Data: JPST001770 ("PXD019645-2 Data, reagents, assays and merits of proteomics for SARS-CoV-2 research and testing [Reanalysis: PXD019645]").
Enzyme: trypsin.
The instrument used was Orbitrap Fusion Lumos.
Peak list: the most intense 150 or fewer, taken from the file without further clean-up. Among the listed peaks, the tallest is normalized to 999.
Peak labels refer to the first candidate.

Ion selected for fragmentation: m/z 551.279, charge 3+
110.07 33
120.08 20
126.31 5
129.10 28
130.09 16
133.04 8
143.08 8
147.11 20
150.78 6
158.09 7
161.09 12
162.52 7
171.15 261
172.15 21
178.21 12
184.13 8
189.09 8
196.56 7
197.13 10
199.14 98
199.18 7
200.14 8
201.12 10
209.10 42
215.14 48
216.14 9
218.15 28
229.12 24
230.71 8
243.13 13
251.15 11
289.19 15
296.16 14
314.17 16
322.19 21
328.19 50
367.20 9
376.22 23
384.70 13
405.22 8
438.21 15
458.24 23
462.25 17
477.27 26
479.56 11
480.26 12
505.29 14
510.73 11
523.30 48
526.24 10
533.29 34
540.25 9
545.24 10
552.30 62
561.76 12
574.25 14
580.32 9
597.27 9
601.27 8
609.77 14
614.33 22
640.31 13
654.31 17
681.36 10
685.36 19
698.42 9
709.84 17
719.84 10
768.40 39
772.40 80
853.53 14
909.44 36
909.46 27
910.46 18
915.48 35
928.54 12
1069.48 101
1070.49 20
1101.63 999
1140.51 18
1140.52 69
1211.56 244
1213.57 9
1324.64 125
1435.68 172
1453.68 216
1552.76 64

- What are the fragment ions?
  - y1+ +K, 147.11
- y2+ +A, 218.15
- y3+ +A, 289.19
- y4+ +S, 376.22
- y5+ +T, 477.27
- y6+ +H, 614.33
- y7+ +A, 685.36
- y8+ +S, 772.40
- y9+ +H, 909.46
- y10+ +C[+57.0215], 1069.48
- y11+ +A, 1140.52
- y12+ +A, 1211.56
- y13+ +I, 1324.64
- y14+ +E, 1453.68
- y15+ +V, 1552.76
- b2+ +VV, 199.14
- b3+ +E, 328.19
- y1-H2O+, 129.10
- y1-NH3+, 130.09
- y2-NH3+, 201.12
- y10-H2O++, 526.24
- y11-H2O++, 561.76
- y12-H2O++, 597.27
- y13-NH3++, 654.31
- y14-H2O+, 1435.68
- a2+, 171.15
- internal AA, 143.08
- internal TS-CO, 161.09
- internal TS, 189.09
- internal AH, 209.10
- internal EI-CO, 215.14
- internal VE, 229.12
- internal EI, 243.13
- internal EIA-H2O, 296.16
- internal EIA, 314.17
- H immonium, 110.07
- C(cam) immonium, 133.04
- a2+ M+1, 172.15
- internal EI-CO M+1, 216.14
- y9+ M+1, 910.46
- y10+ M+1, 1070.49

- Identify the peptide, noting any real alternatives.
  {"VVEIAAC[+57.0215]HSAHTSAAK": "99%"}

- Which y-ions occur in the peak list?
  y1, y2, y3, y4, y5, y6, y7, y8, y9, y10, y11, y12, y13, y14 and y15.

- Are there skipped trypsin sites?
  No missed sites.